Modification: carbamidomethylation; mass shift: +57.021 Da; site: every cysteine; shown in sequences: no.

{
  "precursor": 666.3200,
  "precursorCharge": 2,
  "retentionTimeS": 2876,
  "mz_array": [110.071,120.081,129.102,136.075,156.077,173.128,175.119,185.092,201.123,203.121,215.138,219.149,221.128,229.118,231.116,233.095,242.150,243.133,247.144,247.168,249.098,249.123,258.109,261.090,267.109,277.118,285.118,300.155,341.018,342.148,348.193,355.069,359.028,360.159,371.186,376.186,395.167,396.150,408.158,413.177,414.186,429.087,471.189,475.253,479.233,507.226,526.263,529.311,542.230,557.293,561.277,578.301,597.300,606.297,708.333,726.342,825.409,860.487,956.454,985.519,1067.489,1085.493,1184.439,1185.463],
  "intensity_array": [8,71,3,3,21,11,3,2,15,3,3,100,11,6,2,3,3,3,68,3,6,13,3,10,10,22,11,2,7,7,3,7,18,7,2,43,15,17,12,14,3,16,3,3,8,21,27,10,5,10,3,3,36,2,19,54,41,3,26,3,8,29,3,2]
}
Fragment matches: a2 at 219.149; immonium F at 120.081; b2 at 247.144; y6 at 726.342; b3 at 376.186; y7 at 825.409; y5 at 597.300; y9 at 1085.493; y4 at 526.263; y8 at 956.454; internal FE at 277.118; y1 at 156.077; b4 at 507.226; y6-H2O at 708.333; y3-NH3 at 396.150; internal VE-CO at 201.123; y3-H2O at 395.167; y3 at 413.177; internal FE-CO at 249.123; internal FEM at 408.158; y2 at 285.118; y2-H2O at 267.109; internal EM at 261.090; y9-H2O at 1067.489; a4 at 479.233; immonium H at 110.071; internal EMV-H2O at 342.148; internal EMV at 360.159; internal VE at 229.118; a5 at 578.301; internal QE at 258.109; internal MV-CO at 203.121; internal LQ at 242.150; internal EM-CO at 233.095; a3 at 348.193; internal VEA at 300.155; internal MV at 231.116; b5 at 606.297
Peptide matches:
- VFEMVEALQEH - 0.99
PTMs: none
Chemical formula: C59H90N14O19S
Theoretical neutral mass: 1330.6227 Da
Cleavages seen: 9 of 10
Organism: Homo sapiens
Stretches of unproven order: V1-F2

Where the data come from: The sample was obtained from Homo sapiens. The method of fragmentation was HCD.